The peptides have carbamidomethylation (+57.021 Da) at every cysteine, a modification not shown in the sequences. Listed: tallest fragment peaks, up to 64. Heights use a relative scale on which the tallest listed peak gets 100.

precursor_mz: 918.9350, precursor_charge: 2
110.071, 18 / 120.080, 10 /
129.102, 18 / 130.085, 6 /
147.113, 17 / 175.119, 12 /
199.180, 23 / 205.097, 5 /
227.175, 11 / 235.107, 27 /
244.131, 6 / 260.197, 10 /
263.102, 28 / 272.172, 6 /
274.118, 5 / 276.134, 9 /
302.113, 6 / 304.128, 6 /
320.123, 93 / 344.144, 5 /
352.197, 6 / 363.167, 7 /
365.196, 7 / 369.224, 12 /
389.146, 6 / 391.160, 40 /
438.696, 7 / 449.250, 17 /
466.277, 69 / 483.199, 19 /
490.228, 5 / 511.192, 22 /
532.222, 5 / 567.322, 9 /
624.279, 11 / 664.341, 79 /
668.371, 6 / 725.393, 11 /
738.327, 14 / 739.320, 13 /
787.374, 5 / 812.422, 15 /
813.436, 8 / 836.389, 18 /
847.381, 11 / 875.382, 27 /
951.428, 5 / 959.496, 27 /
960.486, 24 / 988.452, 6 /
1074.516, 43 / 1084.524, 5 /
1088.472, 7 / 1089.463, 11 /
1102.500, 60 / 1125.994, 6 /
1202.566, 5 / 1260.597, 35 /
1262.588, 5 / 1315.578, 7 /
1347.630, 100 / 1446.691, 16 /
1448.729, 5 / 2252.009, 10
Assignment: DFGAVSWDFSGTTPPPR [confident, 99%]
Modified residues: none | Calculated monoisotopic mass: 1835.8479 Da | Mass error: +4.1 ppm | Intensity explained: 55% | Bond coverage: 15 of 16 | Order not shown by the fragments: D1-F2
Fragment annotation: y1+ at 175.119, y2+ at 272.172, y3+ at 369.224, y4+ at 466.277, y5+ at 567.322, y6+ at 668.371, y7+ at 725.393, y8+ at 812.422, y9+ at 959.496, y10+ at 1074.516, y11+ at 1260.597, y12+ at 1347.630, y13+ at 1446.691, b2+ at 263.102, b3+ at 320.123, b4+ at 391.160, b5+ at 490.228, y3-NH3+ at 352.197, y4-NH3+ at 449.250, b3-H2O+ at 302.113, a2+ at 235.107, a4+ at 363.167, FG internal at 205.097, SW internal at 274.118, FGA internal at 276.134, SWD internal at 389.146, F immonium at 120.080

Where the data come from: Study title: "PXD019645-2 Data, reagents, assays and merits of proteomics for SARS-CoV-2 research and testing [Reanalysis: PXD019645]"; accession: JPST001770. For digestion, trypsin was used. Measured on Orbitrap Fusion Lumos.